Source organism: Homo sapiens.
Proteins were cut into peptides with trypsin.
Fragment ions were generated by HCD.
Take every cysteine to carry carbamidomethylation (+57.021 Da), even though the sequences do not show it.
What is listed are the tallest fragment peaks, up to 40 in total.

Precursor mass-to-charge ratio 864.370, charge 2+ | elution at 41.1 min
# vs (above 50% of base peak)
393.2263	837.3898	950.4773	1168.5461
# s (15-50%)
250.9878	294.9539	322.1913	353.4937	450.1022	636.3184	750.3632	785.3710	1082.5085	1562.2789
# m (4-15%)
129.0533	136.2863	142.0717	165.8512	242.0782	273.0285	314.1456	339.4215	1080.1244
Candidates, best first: {"ADSN[Deamidated]GNSMLSNQDAFR": "70%", "ADSNGN[Deamidated]SMLSNQDAFR": "15%"}
The peaks do not settle the modification site.
From protein: Differentially expressed in FDCP 6 homolog (DEF6, Q9H4E7); Measured neutral mass: 1726.725 Da
Peak identities under the best match: y2 322.1913 | y3 393.2263 | y5 636.3184 | y6 750.3632 | y7 837.3898 | y8 950.4773 | y10 1168.5461